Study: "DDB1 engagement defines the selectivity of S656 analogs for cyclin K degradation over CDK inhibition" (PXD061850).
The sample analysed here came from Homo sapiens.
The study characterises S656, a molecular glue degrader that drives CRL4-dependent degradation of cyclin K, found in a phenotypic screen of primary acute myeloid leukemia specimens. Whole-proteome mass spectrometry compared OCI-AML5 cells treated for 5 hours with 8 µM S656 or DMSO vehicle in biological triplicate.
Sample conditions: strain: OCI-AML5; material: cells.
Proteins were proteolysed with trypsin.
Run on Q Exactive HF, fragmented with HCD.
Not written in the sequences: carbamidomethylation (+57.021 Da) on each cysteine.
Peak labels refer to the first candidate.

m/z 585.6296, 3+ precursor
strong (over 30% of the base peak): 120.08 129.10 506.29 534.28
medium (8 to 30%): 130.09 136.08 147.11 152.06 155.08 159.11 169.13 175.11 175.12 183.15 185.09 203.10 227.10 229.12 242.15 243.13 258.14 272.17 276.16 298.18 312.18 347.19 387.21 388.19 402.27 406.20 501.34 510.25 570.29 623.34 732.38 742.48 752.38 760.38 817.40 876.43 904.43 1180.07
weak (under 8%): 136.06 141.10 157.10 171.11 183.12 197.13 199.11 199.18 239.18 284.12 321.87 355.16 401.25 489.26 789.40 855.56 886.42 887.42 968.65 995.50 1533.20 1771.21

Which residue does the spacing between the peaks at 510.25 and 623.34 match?
The spacing comes out at 113.09. That corresponds to leucine or isoleucine (L/I), residue mass 113.08.

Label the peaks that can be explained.
y1 +K at 147.11; y2 +E at 276.16; y3 +A at 347.19; y4 +Y at 510.25; y5 +L at 623.34; y6 +E at 752.38; y9 +GSV at 995.50; b1 +[Delta:H(2)C(2)]-R at 183.12; b3 +FG at 387.21; b4 +F at 534.28; b6 +PE at 760.38; b7 +G at 817.40; b8 +S at 904.43; y1-H2O at 129.10; y1-NH3 at 130.09; y2-H2O at 258.14; b8-H2O at 886.42; a4 at 506.29; a6 at 732.38; a7 at 789.40; a8 at 876.43; int. PE-CO at 199.11; int. PE at 227.10; int. VE at 229.12; int. EL at 243.13; int. PEG at 284.12; int. ELY-H2O at 388.19; int. ELY at 406.20; immonium F at 120.08; immonium Y at 136.08; b8-H2O isotope at 887.42

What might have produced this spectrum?
[Delta:H(2)C(2)]-RFGFPEGSVELYAEK
Assignment confidence: 0.85
Alternative assignments: nothing close

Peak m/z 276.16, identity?
The peak at m/z 276.16 is the ion y2, which here means the last 2 residues (EK), charge 1+.

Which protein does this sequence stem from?
Small ribosomal subunit protein uS3 (RPS3, P23396), residues 76 to 90.